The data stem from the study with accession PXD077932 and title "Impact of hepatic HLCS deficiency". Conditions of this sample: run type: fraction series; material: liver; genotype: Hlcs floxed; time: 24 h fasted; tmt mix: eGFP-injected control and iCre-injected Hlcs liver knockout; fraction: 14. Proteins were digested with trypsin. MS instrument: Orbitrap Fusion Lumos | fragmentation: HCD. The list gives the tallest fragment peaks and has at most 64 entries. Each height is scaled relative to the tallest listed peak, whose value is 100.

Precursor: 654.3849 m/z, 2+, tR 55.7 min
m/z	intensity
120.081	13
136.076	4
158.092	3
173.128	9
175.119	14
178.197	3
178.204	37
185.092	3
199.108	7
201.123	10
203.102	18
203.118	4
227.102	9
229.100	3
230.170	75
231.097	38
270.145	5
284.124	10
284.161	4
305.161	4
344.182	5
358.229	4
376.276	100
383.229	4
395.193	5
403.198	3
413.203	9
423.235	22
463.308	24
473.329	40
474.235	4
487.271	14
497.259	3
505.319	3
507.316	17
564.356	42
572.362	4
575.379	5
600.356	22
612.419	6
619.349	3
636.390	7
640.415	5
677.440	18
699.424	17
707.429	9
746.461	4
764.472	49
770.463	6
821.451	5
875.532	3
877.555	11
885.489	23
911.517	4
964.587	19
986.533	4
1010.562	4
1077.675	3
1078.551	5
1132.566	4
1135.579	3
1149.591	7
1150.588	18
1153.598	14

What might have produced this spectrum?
{"TEISLSLTSK[TMT6plex]": 0.99}

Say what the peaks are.
203.102 is a2 | 230.170 is tag ion | 231.097 is b2 | 344.182 is b3 | 376.276 is y1 | 413.203 is b4-H2O | 463.308 is y2 | 564.356 is y3 | 677.440 is y4 | 746.461 is y5-H2O | 764.472 is y5 | 877.555 is y6 | 964.587 is y7 | 1077.675 is y8

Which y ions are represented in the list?
y1, y2, y3, y4, y5, y6, y7 and y8.

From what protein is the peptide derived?
Ras GTPase-activating-like protein IQGAP2 (Iqgap2, Q3UQ44), residues 1276 to 1285.

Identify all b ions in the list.
b2 and b3.

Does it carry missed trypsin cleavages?
Missed cleavages: none.